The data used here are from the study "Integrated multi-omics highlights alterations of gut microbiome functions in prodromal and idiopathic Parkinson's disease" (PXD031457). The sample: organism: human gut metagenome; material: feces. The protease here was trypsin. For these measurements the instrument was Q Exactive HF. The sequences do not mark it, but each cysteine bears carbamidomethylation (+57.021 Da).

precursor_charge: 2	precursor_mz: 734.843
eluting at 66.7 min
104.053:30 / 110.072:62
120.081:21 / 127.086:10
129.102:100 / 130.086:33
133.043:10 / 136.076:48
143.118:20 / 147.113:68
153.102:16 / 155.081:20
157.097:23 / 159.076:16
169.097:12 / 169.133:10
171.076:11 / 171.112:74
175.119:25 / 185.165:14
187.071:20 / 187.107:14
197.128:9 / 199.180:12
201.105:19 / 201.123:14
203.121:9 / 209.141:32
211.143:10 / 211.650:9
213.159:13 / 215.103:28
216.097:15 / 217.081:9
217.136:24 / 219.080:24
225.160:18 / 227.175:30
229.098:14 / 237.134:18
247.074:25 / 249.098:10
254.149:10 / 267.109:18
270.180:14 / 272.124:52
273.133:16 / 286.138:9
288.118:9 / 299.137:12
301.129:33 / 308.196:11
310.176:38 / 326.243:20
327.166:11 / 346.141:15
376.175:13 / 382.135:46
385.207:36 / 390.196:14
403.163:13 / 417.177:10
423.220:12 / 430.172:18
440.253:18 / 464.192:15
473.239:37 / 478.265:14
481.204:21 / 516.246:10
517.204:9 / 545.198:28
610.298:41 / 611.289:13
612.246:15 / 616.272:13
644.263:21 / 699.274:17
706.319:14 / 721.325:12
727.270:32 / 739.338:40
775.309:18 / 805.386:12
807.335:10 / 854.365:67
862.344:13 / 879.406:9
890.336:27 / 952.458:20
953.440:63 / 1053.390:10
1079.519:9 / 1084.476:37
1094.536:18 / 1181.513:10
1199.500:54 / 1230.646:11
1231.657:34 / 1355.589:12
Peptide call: LGVDMVDEHYYK
Assignment confidence: 99%
Modified residues: none; Share of listed intensity explained: 50%; Observed mass: 1467.671 Da; Order taken from the database: none
Peaks accounted for:
  147.113 y1
  310.176 y2
  473.239 y3
  610.298 y4
  739.338 y5
  854.365 y6
  953.440 y7
  1084.476 y8
  1199.500 y9
  1355.589 y11
  171.112 b2
  270.180 b3
  385.207 b4
  516.246 b5
  129.102 y1-H2O
  130.086 y1-NH3
  721.325 y5-H2O
  153.102 b2-H2O
  143.118 a2
  272.124 int(GVD)
  346.141 int(VDM)
  382.135 int(DEH)
  403.163 int(GVDM)
  430.172 int(EHY)
  464.192 int(HYY)
  481.204 int(VDEH)
  545.198 int(DEHY)
  104.053 immonium M
  110.072 immonium H
  136.076 immonium Y